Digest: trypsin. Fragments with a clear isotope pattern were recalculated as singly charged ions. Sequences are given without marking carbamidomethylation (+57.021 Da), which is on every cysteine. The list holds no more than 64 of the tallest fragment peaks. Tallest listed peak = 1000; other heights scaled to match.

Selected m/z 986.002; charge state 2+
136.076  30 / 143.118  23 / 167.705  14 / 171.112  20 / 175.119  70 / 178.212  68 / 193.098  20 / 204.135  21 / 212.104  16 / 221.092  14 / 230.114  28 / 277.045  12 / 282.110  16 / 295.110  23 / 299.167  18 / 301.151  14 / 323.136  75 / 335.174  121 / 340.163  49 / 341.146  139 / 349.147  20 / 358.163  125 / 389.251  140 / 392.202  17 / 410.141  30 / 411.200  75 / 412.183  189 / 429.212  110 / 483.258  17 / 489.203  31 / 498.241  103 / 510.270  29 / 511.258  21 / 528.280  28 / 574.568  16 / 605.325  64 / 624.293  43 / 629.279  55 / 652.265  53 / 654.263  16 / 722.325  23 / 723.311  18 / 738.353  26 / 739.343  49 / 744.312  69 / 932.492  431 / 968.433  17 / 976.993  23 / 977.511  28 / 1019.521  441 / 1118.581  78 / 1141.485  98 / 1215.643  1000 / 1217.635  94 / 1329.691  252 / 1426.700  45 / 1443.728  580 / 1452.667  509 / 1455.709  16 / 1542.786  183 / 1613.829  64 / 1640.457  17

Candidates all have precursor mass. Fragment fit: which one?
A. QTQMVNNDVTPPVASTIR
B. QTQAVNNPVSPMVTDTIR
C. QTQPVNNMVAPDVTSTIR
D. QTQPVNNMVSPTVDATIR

B

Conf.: 0.99
Fragment assignments: 143.118 -> int. AV-CO, 171.112 -> int. AV, 175.119 -> y1+, 212.104 -> b2-H2O+, 230.114 -> b2+, 301.151 -> int. TQA, 340.163 -> b3-H2O+, 341.146 -> b3-NH3+, 389.251 -> y3+, 411.200 -> b4-H2O+, 412.183 -> b4-NH3+, 429.212 -> b4+, 510.270 -> y9++, 511.258 -> b5-NH3+, 528.280 -> b5+, 605.325 -> y5+, 738.353 -> b7-H2O+, 739.343 -> b7-NH3+, 932.492 -> y8+, 976.993 -> p-H2O++, 1019.521 -> y9+, 1118.581 -> y10+, 1215.643 -> y11+, 1329.691 -> y12+, 1426.700 -> y13-NH3+, 1443.728 -> y13+, 1542.786 -> y14+, 1613.829 -> y15+